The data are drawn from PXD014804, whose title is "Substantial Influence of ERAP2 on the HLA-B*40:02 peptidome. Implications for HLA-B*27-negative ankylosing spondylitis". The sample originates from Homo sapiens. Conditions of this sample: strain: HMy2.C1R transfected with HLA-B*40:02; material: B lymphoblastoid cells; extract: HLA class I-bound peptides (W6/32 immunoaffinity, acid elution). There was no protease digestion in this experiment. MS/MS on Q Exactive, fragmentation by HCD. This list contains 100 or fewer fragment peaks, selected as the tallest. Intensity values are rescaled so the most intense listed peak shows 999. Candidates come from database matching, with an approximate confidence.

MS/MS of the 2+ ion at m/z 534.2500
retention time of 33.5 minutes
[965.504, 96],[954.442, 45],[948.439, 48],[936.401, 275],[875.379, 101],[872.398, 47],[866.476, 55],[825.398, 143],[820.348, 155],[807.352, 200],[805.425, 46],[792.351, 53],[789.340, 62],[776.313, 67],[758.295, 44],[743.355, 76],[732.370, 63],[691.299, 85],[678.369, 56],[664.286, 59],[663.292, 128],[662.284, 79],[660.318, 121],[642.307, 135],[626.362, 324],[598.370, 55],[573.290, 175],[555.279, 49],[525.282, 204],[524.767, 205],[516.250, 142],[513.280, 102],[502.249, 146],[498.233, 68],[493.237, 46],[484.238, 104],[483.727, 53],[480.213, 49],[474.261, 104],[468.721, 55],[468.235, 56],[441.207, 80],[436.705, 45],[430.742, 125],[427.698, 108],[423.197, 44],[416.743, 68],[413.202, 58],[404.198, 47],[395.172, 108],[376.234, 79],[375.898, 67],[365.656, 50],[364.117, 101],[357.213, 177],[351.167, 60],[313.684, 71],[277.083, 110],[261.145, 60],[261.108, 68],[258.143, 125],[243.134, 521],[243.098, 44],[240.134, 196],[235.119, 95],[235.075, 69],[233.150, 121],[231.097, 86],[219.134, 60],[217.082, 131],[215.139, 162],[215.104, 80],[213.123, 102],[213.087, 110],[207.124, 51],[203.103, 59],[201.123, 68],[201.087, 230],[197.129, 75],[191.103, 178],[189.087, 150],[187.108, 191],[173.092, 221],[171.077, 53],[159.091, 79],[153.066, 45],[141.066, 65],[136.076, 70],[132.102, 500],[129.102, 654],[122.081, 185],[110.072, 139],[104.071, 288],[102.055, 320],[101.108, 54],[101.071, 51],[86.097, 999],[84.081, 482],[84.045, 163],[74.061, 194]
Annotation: 132.10 y1; 261.15 y2; 258.14 b2; 357.21 b3; 573.29 b5; 660.32 b6; 807.35 b7; 936.40 b8; 243.13 y2-H2O; 792.35 y7-H2O; 240.13 b2-H2O; 555.28 b5-H2O; 642.31 b6-H2O; 743.36 b7-CH4SO; 789.34 b7-H2O; 395.17 b7-H2O²⁺; 872.40 b8-CH4SO; 101.11 a1; 502.25 precursor-CH4SO²⁺; 364.12 int ESM[+15.9949]; 84.05 E-H2O immonium; 84.08 K-NH3 immonium; 86.10 L/I immonium; 102.06 E immonium
Possible sequences:
* KEVSESM[+15.9949]EL (99%)
Modifications: oxidation on M7
Elemental formula: C43H74N10O19S
Precursor error: +0.2 ppm
Bond coverage: 6 of 8
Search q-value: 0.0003
Observed mass: 1066.485 Da
Order not shown by the fragments: K1-E2, S4-E5